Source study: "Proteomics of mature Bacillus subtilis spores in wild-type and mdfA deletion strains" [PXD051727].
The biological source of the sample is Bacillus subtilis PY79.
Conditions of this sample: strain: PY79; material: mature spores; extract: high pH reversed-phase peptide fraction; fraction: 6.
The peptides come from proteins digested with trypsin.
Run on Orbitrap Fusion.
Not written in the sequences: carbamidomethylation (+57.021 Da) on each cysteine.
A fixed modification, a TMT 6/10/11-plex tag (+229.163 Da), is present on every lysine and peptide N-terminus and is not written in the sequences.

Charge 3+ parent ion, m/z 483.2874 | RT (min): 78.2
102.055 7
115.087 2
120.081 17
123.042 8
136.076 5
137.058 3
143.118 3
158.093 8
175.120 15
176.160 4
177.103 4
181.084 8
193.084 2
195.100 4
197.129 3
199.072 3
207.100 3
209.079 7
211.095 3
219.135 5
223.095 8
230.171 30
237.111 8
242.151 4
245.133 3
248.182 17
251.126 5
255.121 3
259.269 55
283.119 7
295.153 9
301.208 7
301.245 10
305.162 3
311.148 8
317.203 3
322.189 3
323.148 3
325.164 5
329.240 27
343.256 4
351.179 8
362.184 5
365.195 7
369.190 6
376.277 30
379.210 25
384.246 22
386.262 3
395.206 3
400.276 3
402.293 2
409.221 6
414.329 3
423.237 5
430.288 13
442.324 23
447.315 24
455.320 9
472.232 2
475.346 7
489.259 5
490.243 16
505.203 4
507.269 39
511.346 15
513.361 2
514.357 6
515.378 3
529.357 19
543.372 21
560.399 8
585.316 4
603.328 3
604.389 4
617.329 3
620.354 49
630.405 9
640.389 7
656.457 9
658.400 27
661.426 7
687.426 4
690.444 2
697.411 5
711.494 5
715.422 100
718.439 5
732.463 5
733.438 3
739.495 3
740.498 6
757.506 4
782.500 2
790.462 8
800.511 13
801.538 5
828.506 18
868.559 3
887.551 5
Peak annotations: 175.120 -> y_1, 322.189 -> y_2, 379.210 -> y_3, 507.269 -> y_4, 620.354 -> y_5, 733.438 -> y_6, 790.462 -> y_7, 329.240 -> b_1, 442.324 -> b_2, 529.357 -> b_3, 658.400 -> b_4, 715.422 -> b_5, 828.506 -> b_6, 158.093 -> y_1-NH3, 305.162 -> y_2-NH3, 362.184 -> y_3-NH3, 489.259 -> y_4-H2O, 490.243 -> y_4-NH3, 603.328 -> y_5-NH3, 511.346 -> b_3-H2O, 640.389 -> b_4-H2O, 697.411 -> b_5-H2O, 301.245 -> a_1, 414.329 -> a_2, 630.405 -> a_4, 687.426 -> a_5, 800.511 -> a_6, 242.151 -> internal LQ, 102.055 -> imm. E, 120.081 -> imm. F, 230.171 -> tag ion
Peptide matches:
1) VISEGILQGFR (prob. 0.99)
PTMs: only the fixed ones
Molecular formula: C63[13C]4H111N16[15N]O18
Theoretical neutral mass: 1446.8398 Da
Precursor mass error: +0.4 ppm
Share of listed intensity explained: 52%
Organism: Bacillus subtilis
Measured neutral mass: 1446.840 Da
Stretches of unproven order: none